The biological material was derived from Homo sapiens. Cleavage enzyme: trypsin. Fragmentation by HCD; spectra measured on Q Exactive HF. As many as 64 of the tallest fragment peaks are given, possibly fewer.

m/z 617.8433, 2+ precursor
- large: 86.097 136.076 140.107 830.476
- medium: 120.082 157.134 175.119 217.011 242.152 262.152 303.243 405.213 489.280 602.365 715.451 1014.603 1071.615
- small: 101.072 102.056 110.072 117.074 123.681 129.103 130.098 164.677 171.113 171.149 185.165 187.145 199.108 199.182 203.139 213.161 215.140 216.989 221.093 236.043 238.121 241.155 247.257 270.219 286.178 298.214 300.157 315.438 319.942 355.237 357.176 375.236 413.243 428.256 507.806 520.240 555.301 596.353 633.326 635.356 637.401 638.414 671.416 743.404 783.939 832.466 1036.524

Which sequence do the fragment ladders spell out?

The precursor appears at m/z 617.8433 with charge 2+; its neutral mass is 1233.672 Da.

The y ladder begins at 19.018 (water plus a proton) and is read from the C-terminus:
y1 175.119: +156.101 = R
y2 262.152: +87.033 = S
y3 375.236: +113.084 = L/I
y4 489.280: +114.044 = N
y5 602.365: +113.085 = L/I
y6 715.451: +113.086 = L/I
y7 830.476: +115.025 = D
y ion 1014.603: +184.127 = a mass that would fit A + L/I
y ion 1071.615: +57.012 = G
Beyond the last y ion, up to the whole peptide (MH+): 163.06 = Y

The b-ion series, read from the N-terminus, with a start of 1.007 (one proton):
b2 221.093: +220.086 = a mass that would fit G + Y
b ion 405.213: +184.120 = a mass that would fit A + L/I
b ion 520.240: +115.027 = D
b ion 633.326: +113.086 = L/I

Together the steps give YG[184.120 Da]DLLNLSR, with each open stretch written as its mass. Leu and Ile weigh the same, so both are written L.

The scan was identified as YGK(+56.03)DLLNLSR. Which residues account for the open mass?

K(+56.03) weighs 184.121, for the gap of 184.120.
Whole peptide: calculated 1233.672 Da, measured 1233.672.

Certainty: 90%
Labelled peaks: 86.097: imm(L/I); 136.076: imm(Y); 175.119: y(1); 221.093: b(2); 242.152: int(GK(+56.03)); 262.152: y(2); 300.157: int(K(+56.03)D); 357.176: int(GK(+56.03)D); 375.236: y(3); 405.213: b(3); 413.243: int(K(+56.03)DL); 489.280: y(4); 507.806: y(8)(2+); 520.240: b(4); 602.365: y(5); 633.326: b(5); 715.451: y(6); 830.476: y(7); 1014.603: y(8); 1071.615: y(9)